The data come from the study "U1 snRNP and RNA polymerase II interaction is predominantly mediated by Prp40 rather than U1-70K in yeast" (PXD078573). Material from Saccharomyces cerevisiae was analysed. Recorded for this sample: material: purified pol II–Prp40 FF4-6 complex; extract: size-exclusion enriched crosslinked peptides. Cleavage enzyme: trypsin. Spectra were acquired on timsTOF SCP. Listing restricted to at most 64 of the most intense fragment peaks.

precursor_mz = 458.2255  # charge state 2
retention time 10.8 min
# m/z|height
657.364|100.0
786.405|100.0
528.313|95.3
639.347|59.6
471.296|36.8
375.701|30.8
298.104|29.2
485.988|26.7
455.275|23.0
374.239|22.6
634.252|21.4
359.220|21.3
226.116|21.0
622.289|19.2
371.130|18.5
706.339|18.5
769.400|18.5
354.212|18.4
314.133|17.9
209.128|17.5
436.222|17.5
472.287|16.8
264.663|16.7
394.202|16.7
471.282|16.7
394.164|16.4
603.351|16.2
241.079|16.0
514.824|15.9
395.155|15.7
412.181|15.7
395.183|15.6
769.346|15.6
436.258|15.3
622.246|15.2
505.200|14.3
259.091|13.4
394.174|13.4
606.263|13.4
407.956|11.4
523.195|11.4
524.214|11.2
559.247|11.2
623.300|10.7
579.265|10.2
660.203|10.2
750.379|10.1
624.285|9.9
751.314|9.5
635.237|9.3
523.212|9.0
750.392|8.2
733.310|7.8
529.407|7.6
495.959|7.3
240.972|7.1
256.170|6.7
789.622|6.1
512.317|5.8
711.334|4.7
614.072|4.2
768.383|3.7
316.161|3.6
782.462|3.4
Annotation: 374.239 is y(3)+ +QVK | 471.296 is y(4)+ +P | 528.313 is y(5)+ +G | 264.663 is y(5)++ | 657.364 is y(6)+ +E | 786.405 is y(7)+ +E | 259.091 is b(2)+ +[+42.0106]-SE | 769.346 is b(7)+ | 639.347 is y(6)-H2O+ | 768.383 is y(7)-H2O+ | 241.079 is b(2)-H2O+ | 751.314 is b(7)-H2O+
ID: [+42.0106]-SEEGPQVK - firm, 98%
Mods: acetylation on the N-terminus
Elemental formula: C38H62N10O16
Calculated monoisotopic mass: 914.4345 Da
Explained intensity: 40%
Measured neutral mass: 914.436 Da
Order not shown by the fragments: Q6-V7